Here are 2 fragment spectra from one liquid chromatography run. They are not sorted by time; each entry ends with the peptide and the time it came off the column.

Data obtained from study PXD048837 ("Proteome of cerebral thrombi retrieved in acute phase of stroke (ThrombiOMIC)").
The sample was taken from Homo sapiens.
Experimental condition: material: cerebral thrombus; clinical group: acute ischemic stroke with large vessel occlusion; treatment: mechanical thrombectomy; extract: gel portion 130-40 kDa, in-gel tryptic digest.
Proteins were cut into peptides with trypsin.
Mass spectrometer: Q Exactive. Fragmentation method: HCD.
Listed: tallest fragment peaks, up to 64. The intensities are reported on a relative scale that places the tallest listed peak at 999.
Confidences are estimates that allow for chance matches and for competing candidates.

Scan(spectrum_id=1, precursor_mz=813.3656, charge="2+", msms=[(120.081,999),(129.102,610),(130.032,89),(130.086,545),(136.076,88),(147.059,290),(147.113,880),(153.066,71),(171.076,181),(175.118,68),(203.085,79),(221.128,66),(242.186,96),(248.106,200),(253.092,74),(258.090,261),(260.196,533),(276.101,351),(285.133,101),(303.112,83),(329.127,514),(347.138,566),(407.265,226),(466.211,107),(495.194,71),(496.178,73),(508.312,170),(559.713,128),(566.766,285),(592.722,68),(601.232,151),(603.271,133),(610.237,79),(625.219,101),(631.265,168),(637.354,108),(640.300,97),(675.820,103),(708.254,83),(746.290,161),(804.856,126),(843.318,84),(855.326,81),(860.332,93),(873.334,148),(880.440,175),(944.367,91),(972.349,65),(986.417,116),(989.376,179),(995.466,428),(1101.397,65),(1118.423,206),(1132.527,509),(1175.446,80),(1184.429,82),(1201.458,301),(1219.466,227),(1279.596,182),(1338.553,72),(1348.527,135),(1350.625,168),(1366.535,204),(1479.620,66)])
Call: C(pam)TAFHDNEETFLK [99%]
Fragment annotation: {"120.081": "immonium F", "129.102": "y1-H2O", "130.086": "y1-NH3", "147.059": "a1", "147.113": "y1", "242.186": "y2-H2O", "248.106": "a2", "253.092": "int. HD", "258.090": "b2-H2O", "260.196": "y2", "276.101": "b2", "285.133": "int. FH", "329.127": "b3-H2O", "347.138": "b3", "407.265": "y3", "495.194": "b8++", "496.178": "int. HDNE", "508.312": "y4", "559.713": "b9++", "566.766": "y9++", "601.232": "b10-H2O++", "603.271": "a5", "610.237": "b10++", "631.265": "b5", "637.354": "y5", "640.300": "y10++", "675.820": "y11++", "746.290": "b6", "804.856": "precursor-NH3++", "860.332": "b7", "880.440": "y7", "972.349": "b8-NH3", "989.376": "b8", "995.466": "y8", "1101.397": "b9-NH3", "1118.423": "b9", "1132.527": "y9", "1201.458": "b10-H2O", "1219.466": "b10", "1279.596": "y10", "1348.527": "b11-H2O", "1350.625": "y11", "1366.535": "b11", "1479.620": "b12"}
Retention time: 14.6 min

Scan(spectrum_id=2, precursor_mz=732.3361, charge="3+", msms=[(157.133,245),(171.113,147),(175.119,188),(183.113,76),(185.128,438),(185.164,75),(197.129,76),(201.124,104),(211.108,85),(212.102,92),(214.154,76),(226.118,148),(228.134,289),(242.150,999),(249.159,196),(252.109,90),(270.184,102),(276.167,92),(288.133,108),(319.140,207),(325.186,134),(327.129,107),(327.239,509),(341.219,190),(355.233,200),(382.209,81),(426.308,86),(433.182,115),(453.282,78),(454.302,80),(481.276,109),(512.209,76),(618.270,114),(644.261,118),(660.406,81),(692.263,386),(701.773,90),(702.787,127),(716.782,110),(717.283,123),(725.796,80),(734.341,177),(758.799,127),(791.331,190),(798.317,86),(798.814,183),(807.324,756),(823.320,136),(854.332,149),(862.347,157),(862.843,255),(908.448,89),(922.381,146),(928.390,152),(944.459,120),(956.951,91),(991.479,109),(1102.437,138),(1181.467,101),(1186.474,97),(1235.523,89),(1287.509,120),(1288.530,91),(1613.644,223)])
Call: LAGIVQPNDGQC(pam)HVGSDNHY [99%]
Fragment annotation: {"157.133": "a2", "171.113": "int. GI", "185.128": "b2", "212.102": "int. PN", "214.154": "a3", "226.118": "int. QP", "228.134": "int. VQ", "242.150": "b3", "252.109": "int. NH", "319.140": "y2", "325.186": "int. VQP", "327.129": "int. PND", "327.239": "a4", "341.219": "int. IVQ", "355.233": "b4", "426.308": "a5", "433.182": "y3", "454.302": "b5", "512.209": "int. PNDGQ", "644.261": "y11++", "692.263": "y6", "701.773": "y12++", "758.799": "y13++", "791.331": "y7", "798.317": "y14-H2O++", "798.814": "y14-NH3++", "807.324": "y14++", "862.347": "y15-H2O++", "862.843": "y15-NH3++", "928.390": "y8", "1102.437": "y9", "1287.509": "y11", "1613.644": "y14"}
Retention time: 13.6 min